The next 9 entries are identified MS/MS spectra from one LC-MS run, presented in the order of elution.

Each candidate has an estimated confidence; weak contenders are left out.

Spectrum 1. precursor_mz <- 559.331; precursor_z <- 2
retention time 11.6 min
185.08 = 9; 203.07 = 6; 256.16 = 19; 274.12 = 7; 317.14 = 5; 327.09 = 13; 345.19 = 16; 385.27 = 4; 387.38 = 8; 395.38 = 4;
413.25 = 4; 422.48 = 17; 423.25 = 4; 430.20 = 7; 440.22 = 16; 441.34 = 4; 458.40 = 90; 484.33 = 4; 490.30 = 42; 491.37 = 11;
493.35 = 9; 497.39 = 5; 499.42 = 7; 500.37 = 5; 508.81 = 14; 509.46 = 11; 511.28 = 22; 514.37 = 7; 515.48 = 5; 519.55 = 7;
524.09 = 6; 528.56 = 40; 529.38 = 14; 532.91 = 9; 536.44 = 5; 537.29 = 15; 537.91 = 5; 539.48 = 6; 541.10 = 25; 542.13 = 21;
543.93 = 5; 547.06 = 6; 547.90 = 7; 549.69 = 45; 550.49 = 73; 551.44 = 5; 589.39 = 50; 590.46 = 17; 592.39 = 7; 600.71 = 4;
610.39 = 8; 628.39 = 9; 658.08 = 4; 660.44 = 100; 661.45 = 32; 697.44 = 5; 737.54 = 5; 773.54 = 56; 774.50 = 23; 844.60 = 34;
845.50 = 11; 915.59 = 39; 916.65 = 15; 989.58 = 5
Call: TTAALAVSQKK (almost certain)
PTMs: none | Backbone bonds with an ion: 7 of 10 | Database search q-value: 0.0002 | Measured neutral mass: 1116.647 Da | Residues the ladder does not order: S8-K11
Peak annotations:
y6 660.44
y9++ or b5 458.40
precursor-H2O++ 550.49
y7 773.54
y5 589.39
y4 490.30
y9 915.59
y8 844.60
y6 isotope 661.45
y7 isotope 774.50
b6-H2O 511.28
b3-H2O 256.16
y5 isotope 590.46
b4 345.19
b5-H2O 440.22
y9 isotope 916.65
y10++ 508.81
b6 529.38
b4-H2O 327.09
y8 isotope 845.50
y4 isotope 491.37
b2-H2O 185.08
b7 628.39
y7++ 387.38
b7-H2O 610.39
b3 274.12
b2 203.07
b8-H2O 697.44
a4 317.14
b5-H2O isotope 441.34
y3-H2O 385.27

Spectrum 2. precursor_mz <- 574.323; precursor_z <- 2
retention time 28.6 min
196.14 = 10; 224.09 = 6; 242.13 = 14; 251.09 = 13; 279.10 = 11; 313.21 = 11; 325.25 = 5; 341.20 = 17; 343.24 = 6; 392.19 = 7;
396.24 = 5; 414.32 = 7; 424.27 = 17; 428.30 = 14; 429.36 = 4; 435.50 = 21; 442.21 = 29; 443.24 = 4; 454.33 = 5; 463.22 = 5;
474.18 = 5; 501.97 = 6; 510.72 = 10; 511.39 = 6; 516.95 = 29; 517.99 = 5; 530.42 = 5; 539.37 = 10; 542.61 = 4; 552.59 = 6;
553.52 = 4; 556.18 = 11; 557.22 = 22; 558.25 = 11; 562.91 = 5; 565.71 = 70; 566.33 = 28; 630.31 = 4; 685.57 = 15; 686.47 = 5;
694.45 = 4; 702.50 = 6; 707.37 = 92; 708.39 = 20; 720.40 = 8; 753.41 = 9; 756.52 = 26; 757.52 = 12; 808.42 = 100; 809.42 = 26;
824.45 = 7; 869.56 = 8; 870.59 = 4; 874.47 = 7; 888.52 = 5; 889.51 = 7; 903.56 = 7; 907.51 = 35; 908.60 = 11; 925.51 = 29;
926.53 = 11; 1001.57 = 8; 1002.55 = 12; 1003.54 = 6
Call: DYLAKEPAIK (almost certain)
PTMs: none | Backbone bonds with an ion: 8 of 9 | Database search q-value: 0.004 | Measured neutral mass: 1146.631 Da | Residues the ladder does not order: P7-A8
Peak annotations:
precursor-H2O++ 565.71
y9++ 516.95
y7 756.52
y5 557.22
y8++ 435.50
y6 685.57
y4 428.30
y2-H2O 242.13
a2 251.09
y7 isotope 757.52
y3-H2O 313.21
b2 279.10
y5-H2O 539.37
b9 1001.57
b6 720.40
y8 869.56
b3 392.19
y6++ 343.24
b6-H2O 702.50
b4 463.22
b8 888.52
y6 isotope 686.47
y4 isotope 429.36

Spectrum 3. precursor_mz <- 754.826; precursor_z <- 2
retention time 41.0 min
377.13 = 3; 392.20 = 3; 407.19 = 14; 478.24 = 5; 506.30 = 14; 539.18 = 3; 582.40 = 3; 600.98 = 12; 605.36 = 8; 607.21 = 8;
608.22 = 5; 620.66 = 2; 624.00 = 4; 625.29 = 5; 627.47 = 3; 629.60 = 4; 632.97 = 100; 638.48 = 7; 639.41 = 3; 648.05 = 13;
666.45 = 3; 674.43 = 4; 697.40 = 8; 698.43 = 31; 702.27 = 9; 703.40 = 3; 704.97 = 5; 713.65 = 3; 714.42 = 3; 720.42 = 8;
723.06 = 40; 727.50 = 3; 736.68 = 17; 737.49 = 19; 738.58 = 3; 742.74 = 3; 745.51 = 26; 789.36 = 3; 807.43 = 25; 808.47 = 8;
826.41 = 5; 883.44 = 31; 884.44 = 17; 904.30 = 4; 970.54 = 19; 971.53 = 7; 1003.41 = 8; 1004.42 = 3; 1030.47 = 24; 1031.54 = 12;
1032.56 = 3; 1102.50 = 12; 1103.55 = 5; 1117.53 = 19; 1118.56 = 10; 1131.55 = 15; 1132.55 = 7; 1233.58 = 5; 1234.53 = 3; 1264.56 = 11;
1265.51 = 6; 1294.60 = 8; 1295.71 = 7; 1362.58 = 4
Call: LMM(+15.99)M(+15.99)YSDVVMEK (almost certain)
PTMs: oxidation on M3 and oxidation on M4 | Backbone bonds with an ion: 11 of 11 | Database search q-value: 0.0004 | Measured neutral mass: 1507.637 Da | Residues the ladder does not order: none
Peak annotations:
y10++ 632.97
y11++ 698.43
y7 807.43
y8 970.54
y9 1117.53
y3 407.19
y4 506.30
b9 1102.50
y10 1264.56
y9 isotope 1118.56
b5 702.27
y6 720.42
y5 605.36
b8 1003.41
y7 isotope 808.47
y8 isotope 971.53
y10 isotope 1265.51
b10 1233.58
b9 isotope 1103.55
b7 904.30
b11 1362.58
a5 674.43
b4 539.18
b6 789.36
b10 isotope 1234.53
b3 392.20
b8 isotope 1004.42

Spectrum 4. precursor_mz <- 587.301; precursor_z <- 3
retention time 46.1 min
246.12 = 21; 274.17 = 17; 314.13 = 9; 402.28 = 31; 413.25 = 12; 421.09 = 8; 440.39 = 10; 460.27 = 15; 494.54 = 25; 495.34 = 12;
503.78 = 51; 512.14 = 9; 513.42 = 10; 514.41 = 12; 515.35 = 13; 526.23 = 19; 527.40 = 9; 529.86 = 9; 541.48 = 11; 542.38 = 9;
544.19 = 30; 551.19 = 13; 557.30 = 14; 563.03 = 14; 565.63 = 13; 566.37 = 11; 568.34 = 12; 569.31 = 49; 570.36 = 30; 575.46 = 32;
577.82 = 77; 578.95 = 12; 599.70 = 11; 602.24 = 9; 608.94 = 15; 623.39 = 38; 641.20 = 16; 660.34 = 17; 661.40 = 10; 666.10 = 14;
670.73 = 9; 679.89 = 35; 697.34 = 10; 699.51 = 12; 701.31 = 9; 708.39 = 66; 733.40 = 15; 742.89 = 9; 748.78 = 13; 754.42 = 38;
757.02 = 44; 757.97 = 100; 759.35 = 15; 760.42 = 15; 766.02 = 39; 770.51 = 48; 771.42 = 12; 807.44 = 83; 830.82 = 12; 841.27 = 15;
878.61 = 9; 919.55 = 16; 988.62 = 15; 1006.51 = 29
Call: TQGAADPLSGEM(+15.99)ALGVVK (almost certain)
PTMs: oxidation on M12 | Backbone bonds with an ion: 11 of 17 | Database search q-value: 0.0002 | Measured neutral mass: 1758.881 Da | Residues the ladder does not order: T1-Q2, G3-D6, G10-E11, M12-A13
Peak annotations:
b16++ 757.97
b17++ 807.44
b15++ 708.39
y10++ 503.78
y6-NH3 569.31
y16++ 766.02
b8 754.42
b13++ 623.39
b14++ 679.89
y4 402.28
b6 544.19
y10 1006.51
y2 246.12
b6-H2O 526.23
y9 919.55
b7 641.20
y7 733.40
y12++ 608.94
y9++ 460.27
y5 515.35
y6-H2O 568.34
b11++ 514.41
b9++ 421.09

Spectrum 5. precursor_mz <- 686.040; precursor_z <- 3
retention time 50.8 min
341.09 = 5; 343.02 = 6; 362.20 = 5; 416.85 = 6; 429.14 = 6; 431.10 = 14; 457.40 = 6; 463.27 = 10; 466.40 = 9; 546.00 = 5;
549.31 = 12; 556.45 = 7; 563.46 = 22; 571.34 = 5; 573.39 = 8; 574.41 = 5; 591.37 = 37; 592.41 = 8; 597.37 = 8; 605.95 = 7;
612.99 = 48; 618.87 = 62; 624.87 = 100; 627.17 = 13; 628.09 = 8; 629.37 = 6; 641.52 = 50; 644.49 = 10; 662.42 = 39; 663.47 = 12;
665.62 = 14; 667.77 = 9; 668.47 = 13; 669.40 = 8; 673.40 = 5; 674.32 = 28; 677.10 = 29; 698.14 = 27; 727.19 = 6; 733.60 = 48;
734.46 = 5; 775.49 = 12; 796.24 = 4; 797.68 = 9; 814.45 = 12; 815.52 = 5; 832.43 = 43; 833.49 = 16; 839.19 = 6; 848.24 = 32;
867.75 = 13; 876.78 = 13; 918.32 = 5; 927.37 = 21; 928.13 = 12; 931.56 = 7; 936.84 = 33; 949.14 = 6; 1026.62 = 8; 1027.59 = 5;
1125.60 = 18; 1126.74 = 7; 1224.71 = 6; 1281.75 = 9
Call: AIPLAMEGKDVVGIAQTGTGK (almost certain)
PTMs: none | Backbone bonds with an ion: 12 of 20 | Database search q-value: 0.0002 | Measured neutral mass: 2055.098 Da | Residues the ladder does not order: A1-I2, P3-A5, E7-D10, T19-K21
Peak annotations:
y19+++ 624.87
b13++ 641.52
b15++ 733.60
b12++ 612.99
y9 832.43
y7 662.42
y6 591.37
y19++ 936.84
b17++ 848.24
b14++ 698.14
b11++ 563.46
b11 1125.60
y9 isotope 833.49
b18++ 876.78
b18-H2O++ 867.75
y9-H2O 814.45
y8 775.49
y7 isotope 663.47
y5 463.27
b13 1281.75
b5 466.40
b16++ 797.68
b10 1026.62
y12++ or y6-H2O 573.39
y6 isotope 592.41
b6 597.37
y10 931.56
b11 isotope 1126.74
y9++ 416.85
b17-H2O++ 839.19
y10-H2O++ 457.40
b12 1224.71
y4 362.20
b10 isotope 1027.59
y16++ 796.24

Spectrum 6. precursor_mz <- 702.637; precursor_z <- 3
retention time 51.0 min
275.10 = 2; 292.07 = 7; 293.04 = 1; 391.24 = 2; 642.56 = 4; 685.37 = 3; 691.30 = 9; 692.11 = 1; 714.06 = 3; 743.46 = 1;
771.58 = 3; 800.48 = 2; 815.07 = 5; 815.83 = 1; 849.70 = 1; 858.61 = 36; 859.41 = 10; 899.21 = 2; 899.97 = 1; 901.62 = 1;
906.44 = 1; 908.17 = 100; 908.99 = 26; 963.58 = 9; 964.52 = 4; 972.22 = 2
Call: YQVSSDGYNWYWHDGTK (almost certain)
PTMs: none | Backbone bonds with an ion: 7 of 16 | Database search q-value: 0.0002 | Measured neutral mass: 2104.889 Da | Residues the ladder does not order: Y8-K17
Peak annotations:
y15++ 908.17
y14++ 858.61
b2 292.07
y13++ 815.07
y12++ 771.58
y10++ 685.37
y11++ 714.06
b3 391.24
y16++ 972.22

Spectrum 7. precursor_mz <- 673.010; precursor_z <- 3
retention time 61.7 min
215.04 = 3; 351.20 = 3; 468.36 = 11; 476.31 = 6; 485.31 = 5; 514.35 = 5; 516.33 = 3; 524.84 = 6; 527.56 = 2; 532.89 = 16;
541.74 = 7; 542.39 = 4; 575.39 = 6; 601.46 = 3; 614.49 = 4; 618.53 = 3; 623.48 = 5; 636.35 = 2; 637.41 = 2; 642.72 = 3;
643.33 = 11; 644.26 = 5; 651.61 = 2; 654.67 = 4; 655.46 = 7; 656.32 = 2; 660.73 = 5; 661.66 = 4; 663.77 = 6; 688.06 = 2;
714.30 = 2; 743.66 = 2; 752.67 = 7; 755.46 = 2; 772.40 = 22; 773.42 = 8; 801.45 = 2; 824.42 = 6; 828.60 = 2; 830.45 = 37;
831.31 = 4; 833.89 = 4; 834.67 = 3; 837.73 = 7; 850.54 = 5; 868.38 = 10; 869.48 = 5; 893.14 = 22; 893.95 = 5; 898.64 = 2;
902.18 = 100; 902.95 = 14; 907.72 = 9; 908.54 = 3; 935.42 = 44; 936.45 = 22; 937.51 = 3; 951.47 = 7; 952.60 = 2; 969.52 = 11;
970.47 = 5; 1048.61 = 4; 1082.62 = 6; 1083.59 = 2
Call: TIEEKPAVTIYEEYFGK (almost certain)
PTMs: none | Backbone bonds with an ion: 10 of 16 | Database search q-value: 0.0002 | Measured neutral mass: 2016.008 Da | Residues the ladder does not order: T1-I2, E3-K5, P6-V8, G16-K17
Peak annotations:
y15++ 902.18
y7 935.42
y6 772.40
y7 isotope 936.45
y15-H2O++ 893.14
b10-H2O++ 532.89
y5 643.33
y7++ 468.36
b9 969.52
b8 868.38
b15++ 907.72
y6 isotope 773.42
y9++ 575.39
b10 1082.62
y8++ 524.84
y4 514.35
b8 isotope 869.48
b11++ 623.48
b9 isotope 970.47
b9++ 485.31
y5 isotope 644.26
b14++ 833.89
y8 1048.61
y3 351.20
b5 601.46
b10 isotope 1083.59
b12++ 688.06

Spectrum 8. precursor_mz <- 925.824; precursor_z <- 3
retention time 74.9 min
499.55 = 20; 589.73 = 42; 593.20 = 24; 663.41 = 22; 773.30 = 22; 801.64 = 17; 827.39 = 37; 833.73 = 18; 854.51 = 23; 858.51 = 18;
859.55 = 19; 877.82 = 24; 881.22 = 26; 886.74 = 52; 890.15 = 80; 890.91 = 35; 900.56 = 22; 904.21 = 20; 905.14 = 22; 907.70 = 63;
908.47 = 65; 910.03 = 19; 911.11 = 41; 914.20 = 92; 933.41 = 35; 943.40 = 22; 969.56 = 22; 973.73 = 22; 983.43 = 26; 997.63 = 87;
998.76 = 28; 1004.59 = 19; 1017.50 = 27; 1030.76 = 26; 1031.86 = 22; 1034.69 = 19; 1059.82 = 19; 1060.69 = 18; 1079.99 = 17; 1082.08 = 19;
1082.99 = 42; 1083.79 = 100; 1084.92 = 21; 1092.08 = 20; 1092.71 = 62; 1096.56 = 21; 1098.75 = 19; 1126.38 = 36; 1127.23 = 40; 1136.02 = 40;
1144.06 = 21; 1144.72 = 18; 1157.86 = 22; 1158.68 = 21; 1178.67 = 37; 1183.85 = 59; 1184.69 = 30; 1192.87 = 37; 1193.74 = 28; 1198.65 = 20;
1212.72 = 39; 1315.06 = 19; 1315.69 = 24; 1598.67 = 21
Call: DYINSPSLNPLTTFNTPGQLLVSGVK (highly likely)
PTMs: none | Backbone bonds with an ion: 12 of 25 | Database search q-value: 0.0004 | Measured neutral mass: 2774.450 Da | Residues the ladder does not order: D1-I3, P6-L8, P10-T12, T13-F14, G18-L21, V22-V25
Peak annotations:
y10 997.63
b16++ 890.15
y17++ 886.74
y22++ 1136.02
y12 1212.72
y23++ 1192.87
y10 isotope 998.76
b16-H2O++ 881.22
b5 593.20
b12 1315.69
y18++ 943.40
y9 900.56
b21++ 1144.06
y21++ 1092.08
y10++ 499.55
y11 1098.75
y20-H2O++ 1034.69
b9 1004.59
b25++ 1315.06

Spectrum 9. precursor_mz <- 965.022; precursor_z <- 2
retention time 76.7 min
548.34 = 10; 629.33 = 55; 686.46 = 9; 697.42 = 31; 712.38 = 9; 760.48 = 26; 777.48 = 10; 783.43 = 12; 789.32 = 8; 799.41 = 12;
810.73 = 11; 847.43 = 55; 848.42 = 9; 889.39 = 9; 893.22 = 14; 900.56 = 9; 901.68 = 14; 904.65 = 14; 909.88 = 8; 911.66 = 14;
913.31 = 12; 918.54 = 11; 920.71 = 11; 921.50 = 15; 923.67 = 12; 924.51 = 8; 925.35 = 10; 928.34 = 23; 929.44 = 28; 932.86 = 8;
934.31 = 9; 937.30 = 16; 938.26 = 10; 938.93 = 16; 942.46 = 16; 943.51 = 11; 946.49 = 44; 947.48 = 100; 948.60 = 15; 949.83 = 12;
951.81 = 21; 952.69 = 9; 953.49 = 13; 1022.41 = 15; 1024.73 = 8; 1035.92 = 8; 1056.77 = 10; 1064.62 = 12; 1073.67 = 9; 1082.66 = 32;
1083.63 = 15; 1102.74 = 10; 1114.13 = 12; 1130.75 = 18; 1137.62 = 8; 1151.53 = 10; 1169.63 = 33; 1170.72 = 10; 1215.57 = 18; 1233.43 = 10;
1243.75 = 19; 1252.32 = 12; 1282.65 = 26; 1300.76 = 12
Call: DLTQDLLGLLSMPNIASK (highly likely)
PTMs: none | Backbone bonds with an ion: 6 of 17 | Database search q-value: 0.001 | Measured neutral mass: 1928.029 Da | Residues the ladder does not order: D1-L6, P13-K18
Peak annotations:
y8 847.43
y6 629.33
b11 1169.63
b10 1082.66
y7 760.48
y12 1243.75
y11 1130.75
b10 isotope 1083.63
b10-H2O 1064.62
b7 799.41
b12 1300.76
b11 isotope 1170.72
b6 686.46
y8 isotope 848.42
y10 1073.67

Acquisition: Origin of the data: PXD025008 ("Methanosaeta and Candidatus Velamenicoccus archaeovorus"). Conditions of this sample: run type: fraction series; organism: Methanosaeta and Candidatus Velamenicoccus archaeovorus (enrichment culture); material: cells; medium: methanogenic medium with limonene as carbon source; extract: 10 000 S pellet (10kS cells); fraction: gel slice 01. The protein sample was treated with trypsin for digestion. How were the spectra acquired? On LTQ Orbitrap Velos, using CID. Fragment tolerance: 0.5 m/z.